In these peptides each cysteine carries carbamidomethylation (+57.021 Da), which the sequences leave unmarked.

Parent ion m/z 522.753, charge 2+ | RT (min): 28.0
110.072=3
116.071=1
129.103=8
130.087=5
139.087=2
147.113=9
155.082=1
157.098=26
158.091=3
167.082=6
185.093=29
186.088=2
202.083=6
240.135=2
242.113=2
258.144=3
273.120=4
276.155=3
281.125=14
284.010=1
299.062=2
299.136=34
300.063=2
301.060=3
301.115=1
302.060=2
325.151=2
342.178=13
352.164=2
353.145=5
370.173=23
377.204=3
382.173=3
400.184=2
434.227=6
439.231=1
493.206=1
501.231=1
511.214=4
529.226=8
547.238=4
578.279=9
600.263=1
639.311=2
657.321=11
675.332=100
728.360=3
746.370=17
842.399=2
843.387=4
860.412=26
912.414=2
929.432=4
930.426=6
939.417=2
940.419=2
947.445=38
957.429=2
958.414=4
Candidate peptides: {"PSNAPGSGTEK": "high, 99%"}
Modifications: none
Elemental formula: C42H69N13O18
Calculated mass: 1043.4884 Da
Protein: Engulfment and cell motility protein 2 (ELMO2, Q96JJ3)
Protein positions: 330-340
Precursor neutral mass: 1043.491 Da
Order taken from the database: G6-S7
Identified fragments:
| m/z | ion |
|---|---|
| 129.103 | y1-H2O |
| 130.087 | y1-NH3 |
| 147.113 | y1 |
| 155.082 | int PG |
| 157.098 | a2 |
| 167.082 | b2-H2O |
| 185.093 | b2 |
| 186.088 | int NA |
| 202.083 | int SN |
| 242.113 | int PGS |
| 258.144 | y2-H2O |
| 273.120 | int SNA |
| 276.155 | y2 |
| 281.125 | b3-H2O |
| 299.136 | b3 |
| 342.178 | a4 |
| 352.164 | b4-H2O |
| 353.145 | b4-NH3 |
| 370.173 | b4 |
| 377.204 | y3 |
| 400.184 | int PGSGT |
| 434.227 | y4 |
| 529.226 | int PGSGTE |
| 578.279 | y6 |
| 657.321 | y7-H2O |
| 675.332 | y7 |
| 728.360 | y8-H2O |
| 746.370 | y8 |
| 842.399 | y9-H2O |
| 843.387 | y9-NH3 |
| 860.412 | y9 |
| 929.432 | y10-H2O |
| 930.426 | y10-NH3 |
| 947.445 | y10 |

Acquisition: Sample from Homo sapiens. Sample details: strain: HEK293T; material: cells; method: Q Exactive, data-dependent MS/MS. Fragmented using HCD.